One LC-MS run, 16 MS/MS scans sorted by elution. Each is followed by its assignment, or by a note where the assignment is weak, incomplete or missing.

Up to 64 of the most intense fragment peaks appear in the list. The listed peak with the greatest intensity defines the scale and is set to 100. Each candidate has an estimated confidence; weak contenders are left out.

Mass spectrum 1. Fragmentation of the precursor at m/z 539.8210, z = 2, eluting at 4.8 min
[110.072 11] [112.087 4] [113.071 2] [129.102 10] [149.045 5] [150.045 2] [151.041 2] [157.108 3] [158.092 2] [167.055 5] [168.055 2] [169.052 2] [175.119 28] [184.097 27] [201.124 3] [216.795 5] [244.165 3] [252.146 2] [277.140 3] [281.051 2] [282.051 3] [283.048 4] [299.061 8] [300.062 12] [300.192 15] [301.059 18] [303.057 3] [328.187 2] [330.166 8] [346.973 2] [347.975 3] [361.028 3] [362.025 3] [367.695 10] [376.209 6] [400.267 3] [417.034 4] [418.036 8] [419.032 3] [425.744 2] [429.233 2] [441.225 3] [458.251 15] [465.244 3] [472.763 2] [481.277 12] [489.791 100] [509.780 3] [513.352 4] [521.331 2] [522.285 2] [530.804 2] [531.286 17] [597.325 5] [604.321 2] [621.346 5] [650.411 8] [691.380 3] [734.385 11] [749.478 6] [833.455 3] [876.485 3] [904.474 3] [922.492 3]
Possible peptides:
- TK[Succinyl]VHIRPK, probability 0.90
Mods: succinylation on K2 | Precursor error: -1.9 ppm | Protein's organism: Mus musculus | Order taken from the database: T1-K2, P7-K8
Annotation: y2 at 244.17, y3 at 400.27, y4 at 513.35, y5 at 650.41, y6 at 749.48, b2 at 330.17, b3 at 429.23, y1-H2O at 129.10, H immonium at 110.07, R-NH3 immonium at 112.09

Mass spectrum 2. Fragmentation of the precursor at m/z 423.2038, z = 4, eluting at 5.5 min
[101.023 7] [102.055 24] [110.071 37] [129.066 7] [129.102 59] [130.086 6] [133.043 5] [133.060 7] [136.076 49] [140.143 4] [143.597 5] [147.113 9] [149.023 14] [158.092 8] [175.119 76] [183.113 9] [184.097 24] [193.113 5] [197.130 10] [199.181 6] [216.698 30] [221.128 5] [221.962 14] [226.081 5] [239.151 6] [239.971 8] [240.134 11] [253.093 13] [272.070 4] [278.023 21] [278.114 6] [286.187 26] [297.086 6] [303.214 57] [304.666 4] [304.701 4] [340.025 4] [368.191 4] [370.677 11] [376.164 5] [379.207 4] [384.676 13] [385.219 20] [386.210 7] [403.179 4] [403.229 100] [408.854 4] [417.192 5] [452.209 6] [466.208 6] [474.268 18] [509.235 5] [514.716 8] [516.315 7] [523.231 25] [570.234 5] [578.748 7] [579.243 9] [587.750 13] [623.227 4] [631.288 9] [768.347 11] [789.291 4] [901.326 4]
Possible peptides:
- KQC[Carbamidomethyl]VDHYNEIK[Succinyl]R, probability 0.99
Mods: carbamidomethylation on C3 and succinylation on K11 | Precursor error: -4.7 ppm | Protein's organism: Mus musculus | Order taken from the database: K1-C3, V4-D5
Annotation: y1 at 175.12, y2 at 403.23, y3 at 516.32, b3 at 417.19, b5 at 631.29, b6 at 768.35, b6^2 at 384.68, b7^2 at 466.21, b8^2 at 523.23, b9^2 at 587.75, y1-NH3 at 158.09, y2-H2O at 385.22, b2-H2O at 239.15, b2-NH3 at 240.13, b6-NH3^2 at 376.16, b8-NH3^2 at 514.72, b9-H2O^2 at 578.75, b9-NH3^2 at 579.24, int. DH at 253.09, int. YN at 278.11, E immonium at 102.06, H immonium at 110.07, C(cam) immonium at 133.04, Y immonium at 136.08

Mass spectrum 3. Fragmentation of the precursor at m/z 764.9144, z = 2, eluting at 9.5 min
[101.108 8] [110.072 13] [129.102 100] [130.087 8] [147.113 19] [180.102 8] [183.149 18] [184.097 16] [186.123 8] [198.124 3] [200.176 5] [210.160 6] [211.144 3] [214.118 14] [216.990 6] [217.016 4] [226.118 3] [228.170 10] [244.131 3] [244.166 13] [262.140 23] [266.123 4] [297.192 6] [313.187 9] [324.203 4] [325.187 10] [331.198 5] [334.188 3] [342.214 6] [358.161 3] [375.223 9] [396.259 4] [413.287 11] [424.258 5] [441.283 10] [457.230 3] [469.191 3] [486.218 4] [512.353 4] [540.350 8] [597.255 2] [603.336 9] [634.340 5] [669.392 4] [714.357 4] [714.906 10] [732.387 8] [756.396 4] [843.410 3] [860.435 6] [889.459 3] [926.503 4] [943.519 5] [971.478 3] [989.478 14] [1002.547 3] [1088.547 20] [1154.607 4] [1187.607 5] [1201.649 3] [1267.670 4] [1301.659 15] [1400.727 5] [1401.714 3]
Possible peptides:
- KVNVVEQEK[Succinyl]IDK, probability 0.99
Mods: succinylation on K9 | Precursor error: -0.1 ppm | Order taken from the database: Q7-E8
Annotation: y1 at 147.11, y2 at 262.14, y3 at 375.22, y4 at 603.34, y6 at 860.44, y7 at 989.48, y8 at 1088.55, y9 at 1187.61, y10 at 1301.66, y11 at 1400.73, b2 at 228.17, b3 at 342.21, b4 at 441.28, b5 at 540.35, b6 at 669.39, b8 at 926.50, b9 at 1154.61, y1-H2O at 129.10, y1-NH3 at 130.09, y2-H2O at 244.13, y6-NH3 at 843.41, b2-H2O at 210.16, b2-NH3 at 211.14, b3-H2O at 324.20, b3-NH3 at 325.19, b4-NH3 at 424.26, a1 at 101.11, a2 at 200.18, a4 at 413.29, a5 at 512.35, p-NH3^2 at 756.40, int. VN-CO at 186.12, int. VN at 214.12, int. VNV at 313.19, int. EK[Succinyl] at 358.16, int. K[Succinyl]ID at 457.23, int. QEK[Succinyl] at 486.22

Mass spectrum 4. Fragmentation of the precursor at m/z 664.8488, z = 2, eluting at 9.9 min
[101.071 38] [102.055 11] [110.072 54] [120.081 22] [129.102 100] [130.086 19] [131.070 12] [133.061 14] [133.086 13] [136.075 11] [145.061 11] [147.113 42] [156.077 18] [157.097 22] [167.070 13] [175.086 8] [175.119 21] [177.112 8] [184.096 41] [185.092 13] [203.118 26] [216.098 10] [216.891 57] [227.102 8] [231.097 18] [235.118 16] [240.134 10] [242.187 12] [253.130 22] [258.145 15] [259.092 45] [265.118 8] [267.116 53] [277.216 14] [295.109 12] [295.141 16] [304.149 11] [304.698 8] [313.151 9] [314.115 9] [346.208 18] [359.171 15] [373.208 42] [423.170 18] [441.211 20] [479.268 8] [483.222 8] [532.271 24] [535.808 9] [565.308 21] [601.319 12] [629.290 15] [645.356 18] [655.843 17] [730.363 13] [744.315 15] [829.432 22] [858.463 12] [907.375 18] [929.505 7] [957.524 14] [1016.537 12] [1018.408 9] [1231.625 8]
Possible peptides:
- EEIKVEK[Succinyl]PEK, probability 0.99
Mods: succinylation on K7 | Precursor error: -3.1 ppm | Protein's organism: Mus musculus | Order taken from the database: P8-E9
Annotation: y1 at 147.11, y3 at 373.21, y4 at 601.32, y5 at 730.36, y6 at 829.43, y7 at 957.52, y7^2 at 479.27, y8^2 at 535.81, b2 at 259.09, y1-H2O at 129.10, y1-NH3 at 130.09, y2-H2O at 258.15, a1 at 102.06, a2 at 231.10, p-H2O^2 at 655.84

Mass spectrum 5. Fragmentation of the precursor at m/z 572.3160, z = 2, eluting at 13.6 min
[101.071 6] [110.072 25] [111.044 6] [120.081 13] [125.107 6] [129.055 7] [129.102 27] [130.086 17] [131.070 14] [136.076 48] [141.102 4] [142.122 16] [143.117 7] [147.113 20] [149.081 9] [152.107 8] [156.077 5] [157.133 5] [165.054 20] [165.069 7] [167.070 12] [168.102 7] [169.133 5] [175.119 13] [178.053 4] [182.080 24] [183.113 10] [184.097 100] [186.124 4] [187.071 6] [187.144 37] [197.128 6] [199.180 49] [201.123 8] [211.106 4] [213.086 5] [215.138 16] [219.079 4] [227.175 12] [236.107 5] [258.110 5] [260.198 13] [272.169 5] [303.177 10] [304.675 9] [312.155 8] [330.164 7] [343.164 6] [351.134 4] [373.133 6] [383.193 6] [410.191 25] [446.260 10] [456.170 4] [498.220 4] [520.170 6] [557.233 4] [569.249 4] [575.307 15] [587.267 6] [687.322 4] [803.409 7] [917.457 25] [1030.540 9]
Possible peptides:
- ILNK[Succinyl]EGEIK, probability 0.99
Mods: succinylation on K4 | Precursor error: -0.7 ppm | Protein's organism: Mus musculus | Order taken from the database: G6-E7
Annotation: y1 at 147.11, y2 at 260.20, y4 at 446.26, y5 at 575.31, y6 at 803.41, y7 at 917.46, y8 at 1030.54, b2 at 227.18, y1-H2O at 129.10, y1-NH3 at 130.09, a2 at 199.18

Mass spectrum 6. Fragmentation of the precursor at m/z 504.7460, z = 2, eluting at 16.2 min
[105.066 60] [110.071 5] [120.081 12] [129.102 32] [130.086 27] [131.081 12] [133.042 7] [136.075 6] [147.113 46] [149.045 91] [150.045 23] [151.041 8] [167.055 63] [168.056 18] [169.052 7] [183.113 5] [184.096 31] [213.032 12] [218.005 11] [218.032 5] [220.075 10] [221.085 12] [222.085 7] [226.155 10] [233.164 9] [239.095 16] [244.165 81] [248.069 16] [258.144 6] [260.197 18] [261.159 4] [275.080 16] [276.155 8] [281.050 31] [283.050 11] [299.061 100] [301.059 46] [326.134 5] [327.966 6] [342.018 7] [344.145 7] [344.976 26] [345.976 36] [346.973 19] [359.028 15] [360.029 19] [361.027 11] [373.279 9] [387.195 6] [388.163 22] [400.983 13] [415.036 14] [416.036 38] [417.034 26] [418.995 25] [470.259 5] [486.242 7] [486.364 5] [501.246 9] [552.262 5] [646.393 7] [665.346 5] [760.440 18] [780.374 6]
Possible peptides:
- K[Succinyl]DIFEEK, probability 0.65
- K[Succinyl]DLFEEK, probability 0.20
Annotation for the leading candidate: y1 at 147.11, y2 at 276.16, y4 at 552.26, y5 at 665.35, y6 at 780.37, b2 at 344.15, y1-H2O at 129.10, y1-NH3 at 130.09, y2-H2O at 258.14, b2-H2O at 326.13, F immonium at 120.08
Looks chimeric with: SC[Carbamidomethyl]NC[Carbamidomethyl]LLLK, 2+, precursor 504.25. Ions: b2 at 248.07, y2 at 260.20, y3 at 373.28, y4 at 486.36, y5 at 646.39, y6 at 760.44

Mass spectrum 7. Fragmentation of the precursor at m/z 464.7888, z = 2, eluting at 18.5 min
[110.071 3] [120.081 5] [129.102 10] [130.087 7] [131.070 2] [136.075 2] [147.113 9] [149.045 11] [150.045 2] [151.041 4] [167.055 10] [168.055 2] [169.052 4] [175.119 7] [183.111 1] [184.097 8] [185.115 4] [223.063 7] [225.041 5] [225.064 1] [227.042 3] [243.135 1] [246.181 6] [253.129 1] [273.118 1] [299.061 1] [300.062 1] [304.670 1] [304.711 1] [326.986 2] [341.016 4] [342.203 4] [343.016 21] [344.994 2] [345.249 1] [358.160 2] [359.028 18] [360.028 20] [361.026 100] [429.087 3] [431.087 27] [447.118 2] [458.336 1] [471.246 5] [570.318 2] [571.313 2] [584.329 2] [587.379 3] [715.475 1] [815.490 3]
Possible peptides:
- IK[Succinyl]ELVVK, probability 0.90
Mods: succinylation on K2 | Precursor error: -1.1 ppm | Protein's organism: Mus musculus | Order taken from the database: none
Annotation: y1 at 147.11, y2 at 246.18, y3 at 345.25, y4 at 458.34, y5 at 587.38, y6 at 815.49, b2 at 342.20, b3 at 471.25, b4 at 584.33, y1-H2O at 129.10, y1-NH3 at 130.09

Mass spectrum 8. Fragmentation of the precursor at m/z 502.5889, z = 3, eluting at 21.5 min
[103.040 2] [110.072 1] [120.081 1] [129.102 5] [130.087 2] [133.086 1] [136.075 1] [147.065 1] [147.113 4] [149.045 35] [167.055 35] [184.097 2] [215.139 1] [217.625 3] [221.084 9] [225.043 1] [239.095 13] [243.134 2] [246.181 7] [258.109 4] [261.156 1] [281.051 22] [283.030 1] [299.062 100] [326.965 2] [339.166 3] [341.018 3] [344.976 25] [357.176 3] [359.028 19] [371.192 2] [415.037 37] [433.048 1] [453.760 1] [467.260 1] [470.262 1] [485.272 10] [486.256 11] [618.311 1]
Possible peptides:
- LEQVLSSMK[Succinyl]ENK, probability 0.90
Mods: succinylation on K9 | Precursor error: +0.4 ppm | Protein's organism: Mus musculus | Order taken from the database: L1-E2, L5-M8, K9-E10
Annotation: y1 at 147.11, y2 at 261.16, y4 at 618.31, b2 at 243.13, b3 at 371.19, b4 at 470.26, y1-H2O at 129.10, y1-NH3 at 130.09, a2 at 215.14

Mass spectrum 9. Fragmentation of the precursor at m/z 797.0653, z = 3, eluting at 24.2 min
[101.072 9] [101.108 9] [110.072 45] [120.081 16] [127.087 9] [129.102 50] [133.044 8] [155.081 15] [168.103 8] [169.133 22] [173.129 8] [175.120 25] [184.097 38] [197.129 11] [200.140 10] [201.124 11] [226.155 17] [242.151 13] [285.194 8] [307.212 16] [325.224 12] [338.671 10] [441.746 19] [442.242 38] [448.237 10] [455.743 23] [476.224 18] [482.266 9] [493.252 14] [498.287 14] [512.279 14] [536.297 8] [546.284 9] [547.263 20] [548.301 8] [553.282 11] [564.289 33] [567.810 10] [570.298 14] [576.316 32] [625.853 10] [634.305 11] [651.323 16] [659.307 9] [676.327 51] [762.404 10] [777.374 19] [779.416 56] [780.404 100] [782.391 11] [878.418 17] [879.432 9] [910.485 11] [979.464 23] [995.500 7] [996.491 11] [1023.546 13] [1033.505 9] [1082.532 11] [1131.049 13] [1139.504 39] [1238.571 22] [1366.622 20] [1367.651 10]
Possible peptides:
- KPVGK[Succinyl]YHIQVC[Carbamidomethyl]TTTPC[Carbamidomethyl]MLR, probability 0.99
Mods: succinylation on K5, carbamidomethylation on C11 and carbamidomethylation on C16 | Precursor error: -0.5 ppm | Protein's organism: Mus musculus | Order taken from the database: G4-H7, P15-L18
Annotation: y1 at 175.12, y5 at 676.33, y5^2 at 338.67, y6 at 777.37, y7 at 878.42, y8 at 979.46, y9 at 1139.50, y10 at 1238.57, y11 at 1366.62, y17^2 at 1082.53, y18^2 at 1131.05, b2 at 226.16, b3 at 325.22, b7 at 910.49, b7^2 at 455.74, b8^2 at 512.28, b9^2 at 576.32, b10^2 at 625.85, y5-NH3 at 659.31, b3-H2O at 307.21, b9-NH3^2 at 567.81, a1 at 101.11, Q immonium at 101.07, H immonium at 110.07, C(cam) immonium at 133.04

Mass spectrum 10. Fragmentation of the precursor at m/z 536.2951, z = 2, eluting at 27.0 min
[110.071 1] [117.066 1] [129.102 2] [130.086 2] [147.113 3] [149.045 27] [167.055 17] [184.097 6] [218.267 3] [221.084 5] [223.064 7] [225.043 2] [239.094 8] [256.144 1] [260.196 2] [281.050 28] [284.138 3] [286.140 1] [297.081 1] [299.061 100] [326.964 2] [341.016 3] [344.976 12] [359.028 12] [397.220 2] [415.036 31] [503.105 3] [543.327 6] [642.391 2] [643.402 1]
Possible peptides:
- GSGK[Succinyl]VPWLK, probability 0.90
Mods: succinylation on K4 | Precursor error: -0.4 ppm | Protein's organism: Mus musculus | Order taken from the database: G1-K4, P6-W7
Annotation: y1 at 147.11, y2 at 260.20, y4 at 543.33, y5 at 642.39, y1-H2O at 129.10, y1-NH3 at 130.09, a2 at 117.07

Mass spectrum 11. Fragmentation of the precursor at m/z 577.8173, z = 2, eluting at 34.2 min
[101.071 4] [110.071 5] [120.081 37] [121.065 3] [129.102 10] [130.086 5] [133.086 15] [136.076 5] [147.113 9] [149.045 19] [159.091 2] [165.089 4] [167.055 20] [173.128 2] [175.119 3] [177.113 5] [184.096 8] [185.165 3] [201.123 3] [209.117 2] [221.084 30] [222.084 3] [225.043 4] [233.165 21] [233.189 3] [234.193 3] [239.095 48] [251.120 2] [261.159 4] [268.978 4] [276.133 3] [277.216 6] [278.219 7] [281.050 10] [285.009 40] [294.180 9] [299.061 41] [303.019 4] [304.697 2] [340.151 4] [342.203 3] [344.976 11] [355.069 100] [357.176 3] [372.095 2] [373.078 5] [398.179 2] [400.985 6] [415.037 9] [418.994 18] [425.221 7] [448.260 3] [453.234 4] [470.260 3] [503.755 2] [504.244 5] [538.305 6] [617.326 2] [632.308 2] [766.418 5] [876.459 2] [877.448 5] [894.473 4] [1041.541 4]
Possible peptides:
- IFQK[Succinyl]LMFK, probability 0.99
Mods: succinylation on K4 | Precursor error: -0.4 ppm | Protein's organism: Mus musculus | Order taken from the database: none
Annotation: y1 at 147.11, y2 at 294.18, y3 at 425.22, y4 at 538.31, y5 at 766.42, y6 at 894.47, y7 at 1041.54, b2 at 261.16, b4 at 617.33, y1-H2O at 129.10, y1-NH3 at 130.09, y6-NH3 at 877.45, a2 at 233.17, Q immonium at 101.07, F immonium at 120.08

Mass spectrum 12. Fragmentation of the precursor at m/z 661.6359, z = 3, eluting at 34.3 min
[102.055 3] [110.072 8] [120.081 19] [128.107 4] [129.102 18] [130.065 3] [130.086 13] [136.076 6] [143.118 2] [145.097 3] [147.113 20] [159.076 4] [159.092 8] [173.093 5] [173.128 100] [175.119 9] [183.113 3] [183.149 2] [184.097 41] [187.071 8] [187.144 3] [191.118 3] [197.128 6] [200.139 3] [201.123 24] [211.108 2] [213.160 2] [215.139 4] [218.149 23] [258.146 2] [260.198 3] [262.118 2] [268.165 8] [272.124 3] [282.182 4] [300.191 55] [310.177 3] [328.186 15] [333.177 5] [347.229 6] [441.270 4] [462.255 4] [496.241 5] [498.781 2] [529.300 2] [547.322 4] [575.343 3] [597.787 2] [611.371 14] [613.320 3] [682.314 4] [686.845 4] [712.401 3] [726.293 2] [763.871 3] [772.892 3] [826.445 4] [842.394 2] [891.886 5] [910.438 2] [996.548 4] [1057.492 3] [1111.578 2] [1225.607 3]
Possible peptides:
- SLGEESWHFK[Succinyl]WYDAK, probability 0.99
Mods: succinylation on K10 | Precursor error: +0.6 ppm | Protein's organism: Mus musculus | Order taken from the database: S1-L2, E4-W7
Annotation: y1 at 147.11, y2 at 218.15, y3 at 333.18, y4 at 496.24, y5 at 682.31, y6 at 910.44, y7 at 1057.49, y8^2 at 597.79, y13^2 at 891.89, b2 at 201.12, b3 at 258.15, y1-H2O at 129.10, y1-NH3 at 130.09, y2-H2O at 200.14, b2-H2O at 183.11, a2 at 173.13, int. GE-CO at 159.08, int. GE at 187.07, E immonium at 102.06, H immonium at 110.07, F immonium at 120.08, Y immonium at 136.08, W immonium at 159.09

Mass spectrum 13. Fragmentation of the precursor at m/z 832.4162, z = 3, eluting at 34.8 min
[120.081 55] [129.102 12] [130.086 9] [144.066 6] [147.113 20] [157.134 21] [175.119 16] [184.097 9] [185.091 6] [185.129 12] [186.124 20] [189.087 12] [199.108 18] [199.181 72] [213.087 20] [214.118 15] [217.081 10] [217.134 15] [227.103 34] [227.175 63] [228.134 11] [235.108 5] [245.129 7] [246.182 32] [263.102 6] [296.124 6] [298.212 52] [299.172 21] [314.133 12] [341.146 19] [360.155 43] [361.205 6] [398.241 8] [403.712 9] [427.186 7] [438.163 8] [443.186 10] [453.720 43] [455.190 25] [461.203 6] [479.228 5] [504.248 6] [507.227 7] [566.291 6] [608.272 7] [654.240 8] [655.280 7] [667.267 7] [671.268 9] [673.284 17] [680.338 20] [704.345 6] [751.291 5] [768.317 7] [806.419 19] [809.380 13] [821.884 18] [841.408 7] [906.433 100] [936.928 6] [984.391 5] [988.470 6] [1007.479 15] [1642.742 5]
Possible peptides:
- IIAINVNDPEAEK[Succinyl]FHDIDDVK, probability 0.90
Mods: succinylation on K13 | Precursor error: +1.6 ppm | Protein's organism: Mus musculus | Order taken from the database: I4-D8, P9-K13, D16-D18
Annotation: y1 at 147.11, y2 at 246.18, y3 at 361.21, y6 at 704.35, y7 at 841.41, y8 at 988.47, y13^2 at 821.88, b2 at 227.18, b3 at 298.21, y1-H2O at 129.10, y1-NH3 at 130.09, a2 at 199.18, int. AIN at 299.17, int. AINV at 398.24, int. NVND at 443.19, F immonium at 120.08

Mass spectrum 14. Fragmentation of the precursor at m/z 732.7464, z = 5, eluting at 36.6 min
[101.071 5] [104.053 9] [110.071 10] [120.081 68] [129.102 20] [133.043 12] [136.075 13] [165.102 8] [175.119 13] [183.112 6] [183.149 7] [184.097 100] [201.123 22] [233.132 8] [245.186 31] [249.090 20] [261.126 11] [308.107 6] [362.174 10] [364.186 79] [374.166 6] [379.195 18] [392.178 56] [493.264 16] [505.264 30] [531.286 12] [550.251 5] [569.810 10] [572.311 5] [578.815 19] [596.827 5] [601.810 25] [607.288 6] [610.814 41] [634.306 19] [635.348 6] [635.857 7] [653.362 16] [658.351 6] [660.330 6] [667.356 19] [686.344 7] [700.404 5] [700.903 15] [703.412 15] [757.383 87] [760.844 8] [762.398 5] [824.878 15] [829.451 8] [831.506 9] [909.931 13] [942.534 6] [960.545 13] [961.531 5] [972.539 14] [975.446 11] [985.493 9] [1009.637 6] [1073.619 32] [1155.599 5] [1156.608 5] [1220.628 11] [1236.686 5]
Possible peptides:
- KEGSSHNWQHITDQIGMFC[Carbamidomethyl]FTGLK[Succinyl]PEQVER, probability 0.90
Mods: carbamidomethylation on C19 and succinylation on K24 | Precursor error: +0.6 ppm | Protein's organism: Mus musculus | Order taken from the database: K1-D13, I15-G16, F18-T21, G22-L23, Q27-E29
Annotation: y1 at 175.12, y4 at 531.29, y5 at 660.33, y6 at 757.38, y6^2 at 379.20, y7 at 985.49, y9 at 1155.60, b13^2 at 760.84, b14^2 at 824.88, b14^3 at 550.25, b16^2 at 909.93, b17^2 at 975.45, Q immonium at 101.07, M immonium at 104.05, H immonium at 110.07, F immonium at 120.08, C(cam) immonium at 133.04, y9 isotope at 1156.61

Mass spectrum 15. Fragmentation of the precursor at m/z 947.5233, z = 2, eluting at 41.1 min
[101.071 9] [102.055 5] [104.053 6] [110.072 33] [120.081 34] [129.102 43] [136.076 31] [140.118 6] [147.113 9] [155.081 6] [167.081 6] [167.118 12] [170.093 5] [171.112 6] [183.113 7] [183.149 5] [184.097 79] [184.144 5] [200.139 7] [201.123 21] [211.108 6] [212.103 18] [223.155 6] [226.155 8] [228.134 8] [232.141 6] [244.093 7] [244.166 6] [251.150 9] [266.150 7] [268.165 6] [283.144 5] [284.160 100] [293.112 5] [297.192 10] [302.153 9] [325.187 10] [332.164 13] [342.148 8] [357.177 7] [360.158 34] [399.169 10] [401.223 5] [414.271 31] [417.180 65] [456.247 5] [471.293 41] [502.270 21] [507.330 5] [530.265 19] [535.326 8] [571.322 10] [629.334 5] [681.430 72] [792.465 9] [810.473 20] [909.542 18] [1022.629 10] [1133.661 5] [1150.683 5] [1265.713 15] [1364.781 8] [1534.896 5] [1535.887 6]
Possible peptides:
- K[Succinyl]MGLVDQLVEPLGPGIK, probability 0.99
Mods: succinylation on K1 | Precursor error: +2.1 ppm | Protein's organism: Mus musculus | Order taken from the database: K1-M2, P11-L12, P14-I16
Annotation: y1 at 147.11, y4 at 414.27, y5 at 471.29, y7 at 681.43, y8 at 810.47, y9 at 909.54, y10 at 1022.63, y11 at 1150.68, y12 at 1265.71, y13 at 1364.78, y15 at 1534.90, b2 at 360.16, b3 at 417.18, b4 at 530.27, b5 at 629.33, y1-H2O at 129.10, y8-H2O at 792.47, y11-NH3 at 1133.66, b2-H2O at 342.15, b3-H2O at 399.17, a1 at 201.12, a2 at 332.16, a4 at 502.27, int. GP at 155.08, int. GL at 171.11, int. GPG at 212.10, int. DQ at 244.09, int. PLG at 268.17, int. MGL at 302.15, int. LGPG at 325.19, int. DQL at 357.18, int. MGLV at 401.22, int. LVDQ at 456.25, int. PLGPGI at 535.33, Q immonium at 101.07, E immonium at 102.06, M immonium at 104.05, y15 isotope at 1535.89

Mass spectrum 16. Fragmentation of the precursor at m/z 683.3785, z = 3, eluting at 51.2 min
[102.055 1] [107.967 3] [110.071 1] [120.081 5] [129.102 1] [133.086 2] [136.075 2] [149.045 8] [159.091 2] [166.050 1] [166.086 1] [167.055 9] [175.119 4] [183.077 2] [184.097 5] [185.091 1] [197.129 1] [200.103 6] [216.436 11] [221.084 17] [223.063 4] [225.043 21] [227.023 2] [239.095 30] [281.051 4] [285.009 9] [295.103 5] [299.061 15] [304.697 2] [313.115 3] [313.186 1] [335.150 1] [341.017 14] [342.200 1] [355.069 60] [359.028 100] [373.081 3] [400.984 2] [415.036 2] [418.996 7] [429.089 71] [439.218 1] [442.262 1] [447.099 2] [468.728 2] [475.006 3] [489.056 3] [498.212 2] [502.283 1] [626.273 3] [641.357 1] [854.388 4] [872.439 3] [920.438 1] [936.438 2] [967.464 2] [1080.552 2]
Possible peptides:
- AQLSAAVLTLLIK[Succinyl]QYC[Carbamidomethyl]R, probability 0.90
Mods: succinylation on K13 and carbamidomethylation on C16 | Precursor error: +0.0 ppm | Protein's organism: Mus musculus | Order taken from the database: A1-Q2, S4-V7, L8-L10
Annotation: y1 at 175.12, y2 at 335.15, y3 at 498.21, y4 at 626.27, y5 at 854.39, y6 at 967.46, y7 at 1080.55, b2 at 200.10, b3 at 313.19, b7 at 641.36, b2-NH3 at 183.08, Y immonium at 136.08

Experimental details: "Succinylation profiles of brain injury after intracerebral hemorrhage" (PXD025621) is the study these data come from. Sample organism: Mus musculus. The study asks how lysine succinylation of brain proteins changes after intracerebral hemorrhage in mice. Hemorrhage was induced by collagenase injection into the left striatum, with saline-injected sham controls. Brain tissue was taken 3 days later for label-free quantitative succinylproteomics, with three biological replicates per group. Conditions of this sample: strain: C57BL/6; material: brain tissue; treatment: sham (saline injection); time: 3 days after surgery; extract: succinyllysine-enriched peptides. Protein digestion was performed with trypsin. Fragmentation: HCD; instrument: Q Exactive HF.